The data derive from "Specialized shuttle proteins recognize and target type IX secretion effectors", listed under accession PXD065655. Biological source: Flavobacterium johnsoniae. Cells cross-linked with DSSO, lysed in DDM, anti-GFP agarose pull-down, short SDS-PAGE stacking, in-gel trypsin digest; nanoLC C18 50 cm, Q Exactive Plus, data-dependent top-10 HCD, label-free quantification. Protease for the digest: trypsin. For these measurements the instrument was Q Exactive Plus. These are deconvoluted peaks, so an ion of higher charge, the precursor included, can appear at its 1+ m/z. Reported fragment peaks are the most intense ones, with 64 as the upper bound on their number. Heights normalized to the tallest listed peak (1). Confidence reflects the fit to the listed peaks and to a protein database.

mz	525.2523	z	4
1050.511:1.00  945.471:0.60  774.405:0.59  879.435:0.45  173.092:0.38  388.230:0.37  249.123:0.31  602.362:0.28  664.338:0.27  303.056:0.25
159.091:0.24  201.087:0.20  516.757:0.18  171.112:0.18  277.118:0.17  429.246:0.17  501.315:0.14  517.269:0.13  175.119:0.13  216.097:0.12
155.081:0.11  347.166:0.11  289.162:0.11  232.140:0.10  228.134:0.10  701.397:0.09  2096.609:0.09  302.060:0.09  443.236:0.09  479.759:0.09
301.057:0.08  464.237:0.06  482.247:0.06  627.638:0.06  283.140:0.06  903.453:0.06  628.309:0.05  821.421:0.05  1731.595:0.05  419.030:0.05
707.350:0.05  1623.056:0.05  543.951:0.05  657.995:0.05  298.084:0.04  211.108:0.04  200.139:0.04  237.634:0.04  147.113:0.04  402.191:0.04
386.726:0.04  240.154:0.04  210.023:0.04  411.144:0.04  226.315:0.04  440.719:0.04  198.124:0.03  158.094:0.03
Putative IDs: {"AEQEDKFYEWASK[+57.0215]PANK": "low"}
Precursor neutral mass: 2096.980 Da
Ions assigned:
- y1+, 147.113
- imm(W), 159.091
- a2+, 173.092
- b2+, 201.087
- y4+, 429.246
- y8++, 479.759
- y6+, 701.397